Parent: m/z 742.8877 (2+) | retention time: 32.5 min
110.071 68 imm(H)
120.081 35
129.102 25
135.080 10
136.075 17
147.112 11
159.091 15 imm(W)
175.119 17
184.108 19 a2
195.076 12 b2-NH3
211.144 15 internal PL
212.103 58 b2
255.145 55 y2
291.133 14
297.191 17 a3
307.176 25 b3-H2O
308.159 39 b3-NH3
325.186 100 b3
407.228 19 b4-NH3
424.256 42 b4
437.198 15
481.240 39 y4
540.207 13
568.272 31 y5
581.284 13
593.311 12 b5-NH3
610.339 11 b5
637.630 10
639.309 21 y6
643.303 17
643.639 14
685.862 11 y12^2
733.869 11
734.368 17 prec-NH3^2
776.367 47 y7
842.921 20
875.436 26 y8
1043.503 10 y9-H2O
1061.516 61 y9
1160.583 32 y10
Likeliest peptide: NPLVWVHASPEHV, probability 0.99
Bond coverage: 10 of 12 | Neutral mass: 1483.761 Da

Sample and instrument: Sample: Homo sapiens. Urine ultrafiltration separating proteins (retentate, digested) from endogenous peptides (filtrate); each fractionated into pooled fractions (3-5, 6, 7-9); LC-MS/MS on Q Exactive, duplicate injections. Sample details: material: urine; clinical group: healthy; extract: protein fraction (ultrafiltration retentate, digested); fraction: fraction 6; method: LC-MS/MS, Q Exactive. The peptide ions were fragmented by HCD.